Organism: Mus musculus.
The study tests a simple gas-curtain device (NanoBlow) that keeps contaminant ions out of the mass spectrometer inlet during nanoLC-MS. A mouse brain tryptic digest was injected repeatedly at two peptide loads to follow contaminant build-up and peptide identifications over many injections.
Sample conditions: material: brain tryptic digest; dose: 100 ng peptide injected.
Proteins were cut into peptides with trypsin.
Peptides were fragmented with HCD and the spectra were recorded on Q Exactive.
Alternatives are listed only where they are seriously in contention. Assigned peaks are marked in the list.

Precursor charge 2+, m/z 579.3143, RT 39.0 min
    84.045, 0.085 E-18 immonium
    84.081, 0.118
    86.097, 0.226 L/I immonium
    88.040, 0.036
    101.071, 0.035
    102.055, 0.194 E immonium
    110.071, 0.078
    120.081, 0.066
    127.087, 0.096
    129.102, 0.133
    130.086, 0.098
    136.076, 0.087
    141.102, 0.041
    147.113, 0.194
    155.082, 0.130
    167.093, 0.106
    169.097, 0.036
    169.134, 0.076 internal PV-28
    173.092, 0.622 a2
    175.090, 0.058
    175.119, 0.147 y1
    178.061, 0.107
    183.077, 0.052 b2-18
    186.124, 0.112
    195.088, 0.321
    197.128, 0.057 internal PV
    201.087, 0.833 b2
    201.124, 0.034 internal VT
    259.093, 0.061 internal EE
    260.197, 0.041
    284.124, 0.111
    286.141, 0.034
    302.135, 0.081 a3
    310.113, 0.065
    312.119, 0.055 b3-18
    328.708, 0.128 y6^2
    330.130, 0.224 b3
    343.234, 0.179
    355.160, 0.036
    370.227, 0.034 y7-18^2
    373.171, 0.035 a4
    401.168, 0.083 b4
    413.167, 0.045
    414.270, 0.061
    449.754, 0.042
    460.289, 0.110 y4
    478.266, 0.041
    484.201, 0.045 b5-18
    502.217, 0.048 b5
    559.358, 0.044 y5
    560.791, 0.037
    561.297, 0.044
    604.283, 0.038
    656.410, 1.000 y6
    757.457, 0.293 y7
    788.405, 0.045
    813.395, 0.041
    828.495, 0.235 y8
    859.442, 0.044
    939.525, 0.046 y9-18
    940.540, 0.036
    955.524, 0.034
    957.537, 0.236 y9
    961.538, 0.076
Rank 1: AEEATPVTALR - 99%
Modifications: none
Theoretical neutral mass: 1156.6088 Da
Error: +4.5 ppm
Share of listed intensity explained: 64%
Backbone bonds with an ion: 7 of 10
Precursor neutral mass: 1156.614 Da
Residues the ladder does not order: A1-E2, T8-L10